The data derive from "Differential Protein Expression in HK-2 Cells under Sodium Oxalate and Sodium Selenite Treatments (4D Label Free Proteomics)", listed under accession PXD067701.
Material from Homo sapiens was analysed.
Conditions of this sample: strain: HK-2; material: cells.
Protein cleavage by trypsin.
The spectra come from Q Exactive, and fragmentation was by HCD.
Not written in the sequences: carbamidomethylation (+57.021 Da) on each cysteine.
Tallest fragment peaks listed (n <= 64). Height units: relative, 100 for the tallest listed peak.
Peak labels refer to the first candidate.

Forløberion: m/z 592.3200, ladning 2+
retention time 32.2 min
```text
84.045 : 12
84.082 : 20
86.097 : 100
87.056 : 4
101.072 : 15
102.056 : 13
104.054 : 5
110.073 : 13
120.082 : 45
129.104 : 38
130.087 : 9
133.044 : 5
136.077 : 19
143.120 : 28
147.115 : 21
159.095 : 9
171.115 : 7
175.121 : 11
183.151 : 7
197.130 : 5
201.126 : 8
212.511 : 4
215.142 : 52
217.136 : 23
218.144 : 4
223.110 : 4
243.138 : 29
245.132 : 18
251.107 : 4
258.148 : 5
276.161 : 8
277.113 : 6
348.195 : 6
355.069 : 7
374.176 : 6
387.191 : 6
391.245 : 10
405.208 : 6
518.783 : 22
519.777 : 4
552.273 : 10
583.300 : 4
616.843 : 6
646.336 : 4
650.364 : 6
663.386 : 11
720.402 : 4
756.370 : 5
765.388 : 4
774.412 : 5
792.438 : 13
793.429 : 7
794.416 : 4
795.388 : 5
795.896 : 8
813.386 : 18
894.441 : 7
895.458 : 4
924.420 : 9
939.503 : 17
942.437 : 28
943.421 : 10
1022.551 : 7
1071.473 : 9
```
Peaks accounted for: 84.05 immonium E-H2O, 84.08 immonium K-NH3, 102.06 immonium E, 120.08 immonium F, 129.10 y1-H2O, 130.09 y1-NH3, 147.12 y1, 217.14 a2, 245.13 b2, 374.18 internal-PFE, 518.78 y9^2, 663.39 y6, 792.44 y7, 939.50 y8
ID: FPFESGKPFK
Chance of being right: 99%
Molecular formula: C59H82N12O14 | Theoretical neutral mass: 1182.6073 Da | Mass error: +15.3 ppm | Matched intensity: 32% | Backbone bonds with an ion: 5 of 9 | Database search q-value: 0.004 | From protein: Galectin-3 (LGALS3, P17931) | Location: 190-199 | Measured neutral mass: 1182.625 Da | Specificity: one end was not made by the enzyme | Residues whose order the peaks leave open: S5-F9